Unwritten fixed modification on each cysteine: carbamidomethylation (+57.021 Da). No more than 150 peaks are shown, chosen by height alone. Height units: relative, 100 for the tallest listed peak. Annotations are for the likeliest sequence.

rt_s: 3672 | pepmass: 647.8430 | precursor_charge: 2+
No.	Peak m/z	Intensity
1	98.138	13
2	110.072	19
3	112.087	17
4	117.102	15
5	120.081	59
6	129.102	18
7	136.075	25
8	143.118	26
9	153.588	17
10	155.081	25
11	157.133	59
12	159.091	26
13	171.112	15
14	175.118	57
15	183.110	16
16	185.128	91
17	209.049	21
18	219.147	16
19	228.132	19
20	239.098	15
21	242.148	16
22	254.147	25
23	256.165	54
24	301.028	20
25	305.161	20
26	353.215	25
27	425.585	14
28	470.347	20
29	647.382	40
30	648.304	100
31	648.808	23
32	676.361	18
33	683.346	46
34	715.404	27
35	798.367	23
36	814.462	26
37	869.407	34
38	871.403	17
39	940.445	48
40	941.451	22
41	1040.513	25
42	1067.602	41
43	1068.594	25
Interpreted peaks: 175.118 (y1); 683.346 (y5); 798.367 (y6); 869.407 (y7); 940.445 (y8); 185.128 (b2); 256.165 (b3); 157.133 (a2); 143.118 (internal AV-CO); 171.112 (internal AV); 242.148 (internal AVA); 112.087 (immonium R-NH3); 136.075 (immonium Y); 941.451 (y8 13C)
Putative IDs:
1. ALAVAADYMITR (almost certain)
Formula: C57H95N15O17S; Theoretical neutral mass: 1293.6751 Da; Precursor mass error: -2.8 ppm; Backbone bonds with an ion: 7 of 11; From protein: Octaprenyl-diphosphate synthase (ispB, A0A0K2GGN4); Position in protein: 321-332; Order taken from the database: A1-L2, Y8-T11

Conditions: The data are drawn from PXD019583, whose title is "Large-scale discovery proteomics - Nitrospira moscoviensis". The sample is from Nitrospira moscoviensis. The sample: run type: fraction series; strain: M-1; genome: NZ_CP011801.1; material: cells; medium: NOB mineral salts medium with nitrite; setting: membrane bioreactor, steady state; extract: soluble protein fraction, high pH reversed-phase fractionated; fraction: high pH fraction 5. Protein cleavage by trypsin. Spectra from Q Exactive.